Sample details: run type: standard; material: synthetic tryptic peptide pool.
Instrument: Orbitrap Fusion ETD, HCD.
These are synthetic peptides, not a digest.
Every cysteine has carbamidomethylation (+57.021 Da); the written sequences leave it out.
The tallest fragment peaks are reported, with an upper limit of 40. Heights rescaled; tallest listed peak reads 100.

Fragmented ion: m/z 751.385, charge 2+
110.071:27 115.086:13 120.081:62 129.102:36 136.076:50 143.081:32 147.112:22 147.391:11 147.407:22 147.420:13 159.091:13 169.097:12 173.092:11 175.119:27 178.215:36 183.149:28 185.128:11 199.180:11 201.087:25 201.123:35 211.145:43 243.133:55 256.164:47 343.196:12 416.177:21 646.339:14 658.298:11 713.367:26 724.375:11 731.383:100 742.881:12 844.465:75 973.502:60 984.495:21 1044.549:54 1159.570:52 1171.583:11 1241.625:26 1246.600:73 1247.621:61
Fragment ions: 731.38 [y6], 844.47 [y7], 1246.60 [y11], 1247.62 [y11 isotope], 973.50 [y8], 243.13 [y2-H2O], 1044.55 [y9], 1159.57 [y10], 256.16 [b3], 201.12 [internal LS], 143.08 [b2], 1241.63 [b12], 713.37 [y6-H2O], 201.09 [internal AE], 984.50 [b10], 159.09 [imm(W)], 115.09 [a2], 343.20 [b4], 742.88 [precursor-NH3++], 658.30 [b7], 173.09 [internal AE-CO], 185.13 [internal AL]
Call: AALSDAELGRWAEL
Assignment confidence: confident, 99%
Modified residues: none; Formula: C66H104N18O22; Theoretical neutral mass: 1500.7573 Da; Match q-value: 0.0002; Neutral mass: 1500.755 Da; Stretches of unproven order: G9-R10, W11-A12, E13-L14